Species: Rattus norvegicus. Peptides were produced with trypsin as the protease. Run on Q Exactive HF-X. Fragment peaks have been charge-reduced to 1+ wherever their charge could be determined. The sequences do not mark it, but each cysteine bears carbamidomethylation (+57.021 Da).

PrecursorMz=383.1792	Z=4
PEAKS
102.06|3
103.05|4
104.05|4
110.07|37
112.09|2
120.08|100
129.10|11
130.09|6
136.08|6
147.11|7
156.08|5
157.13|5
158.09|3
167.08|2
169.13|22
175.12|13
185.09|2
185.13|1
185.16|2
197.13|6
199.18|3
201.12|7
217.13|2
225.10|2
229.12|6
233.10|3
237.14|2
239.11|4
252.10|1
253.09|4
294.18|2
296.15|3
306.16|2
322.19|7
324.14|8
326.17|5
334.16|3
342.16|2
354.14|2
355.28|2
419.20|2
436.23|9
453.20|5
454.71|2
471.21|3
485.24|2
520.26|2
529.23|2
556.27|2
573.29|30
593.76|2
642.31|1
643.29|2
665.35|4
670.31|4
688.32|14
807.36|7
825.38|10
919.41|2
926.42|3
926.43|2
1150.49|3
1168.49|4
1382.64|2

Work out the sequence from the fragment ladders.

The neutral mass of the precursor (m/z 383.1792, 4+) is 1528.688 Da.

y series, C-terminal residue first, counted from water plus a proton (19.018):
y1 175.12: +156.10 = R
y2 322.19: +147.07 = F
y3 436.23: +114.04 = N
y4 573.29: +137.06 = H
y5 688.32: +115.03 = tentatively D
y6 825.38: +137.06 = H
y7 926.42: +101.04 = T
y ion 1382.64: +456.22 = residues not identified by this step
MH+ exceeds the last y ion by 147.05, corresponding to F

The steps fix F<456.22>TH<115.03>HNFR, where a mass stands for residues that they leave open.

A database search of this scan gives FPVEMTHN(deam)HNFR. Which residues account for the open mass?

PVEM weighs 456.204, for the gap of 456.22.
N(deam) weighs 115.027, for the gap of 115.03.
Peptide mass: 1528.688 Da (calculated).

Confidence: 99%
Peak identities:
  102.06 immonium E
  104.05 immonium M
  110.07 immonium H
  112.09 immonium R-NH3
  120.08 immonium F
  158.09 y1-NH3
  169.13 int. PV-CO
  175.12 y1
  197.13 int. PV
  201.12 int. VE-CO
  217.13 a2
  225.10 int. HN(deam)-CO
  229.12 int. VE
  233.10 int. MT
  239.11 int. TH
  253.09 int. HN(deam)
  322.19 y2
  326.17 int. PVE
  354.14 int. THN(deam)
  419.20 y3-NH3
  436.23 y3
  454.71 y7-H2O++
  529.23 y8++
  573.29 y4
  593.76 y9++
  643.29 y10++
  688.32 y5
  825.38 y6
  926.42 y7
  1168.49 y9-H2O
  1382.64 y11